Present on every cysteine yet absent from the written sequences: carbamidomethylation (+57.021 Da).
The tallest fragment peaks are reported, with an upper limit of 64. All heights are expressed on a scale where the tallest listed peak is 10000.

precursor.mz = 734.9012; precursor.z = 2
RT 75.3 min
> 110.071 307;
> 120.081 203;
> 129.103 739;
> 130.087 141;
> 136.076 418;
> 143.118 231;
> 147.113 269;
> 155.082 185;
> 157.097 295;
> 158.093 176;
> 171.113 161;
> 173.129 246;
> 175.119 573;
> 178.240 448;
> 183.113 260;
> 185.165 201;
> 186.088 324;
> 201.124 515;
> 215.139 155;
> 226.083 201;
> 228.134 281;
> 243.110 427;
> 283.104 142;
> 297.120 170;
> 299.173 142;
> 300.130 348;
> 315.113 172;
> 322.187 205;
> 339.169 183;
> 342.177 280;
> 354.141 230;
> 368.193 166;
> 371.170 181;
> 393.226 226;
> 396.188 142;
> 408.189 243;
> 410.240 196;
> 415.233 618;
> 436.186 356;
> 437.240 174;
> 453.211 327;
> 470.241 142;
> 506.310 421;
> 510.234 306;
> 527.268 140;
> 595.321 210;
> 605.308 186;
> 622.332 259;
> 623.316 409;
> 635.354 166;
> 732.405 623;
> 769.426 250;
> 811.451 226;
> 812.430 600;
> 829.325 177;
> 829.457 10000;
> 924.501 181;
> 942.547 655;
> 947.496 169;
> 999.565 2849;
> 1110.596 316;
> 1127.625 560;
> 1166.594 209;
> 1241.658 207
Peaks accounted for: y7+ 829.457, y9+ 999.565, a2+ 129.103, y8+ 942.547, y6+ 732.405, y7++ 415.233, y7-NH3+ 812.430, y1+ 175.119, y10+ 1127.625, int. NQ 243.110, y4+ 506.310, b7-NH3+ 623.316, int. NQG 300.130, b5-NH3+ 453.211, int. AN 186.088, y10-NH3+ 1110.596, b6-NH3+ 510.234, b2+ 157.097, b3+ 228.134, b4+ 342.177, b7-H2O+ 622.332, int. VA-CO 143.118, y7-H2O+ 811.451, y3+ 393.226, y11+ 1241.658, y2+ 322.187, F immonium 120.081, int. ANQG 371.170, y1-NH3+ 158.093, int. LPPE 437.240, y5+ 635.354, int. VA 171.113, int. QGL 299.173, b5+ 470.241
Best hit: GVANQGLPPELAFR [99%]
Modified residues: none | Formula: C66H105N19O19 | Precursor mass error: +3.0 ppm | Share of listed intensity explained: 77% | Bonds covered: 12 of 13 | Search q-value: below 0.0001

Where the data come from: Organism(s): Moorella thermoacetica ATCC 39073. Experimental condition: strain: ATCC 39073. Proteolysis: trypsin. Fragmentation by HCD; spectra measured on Orbitrap Fusion Lumos.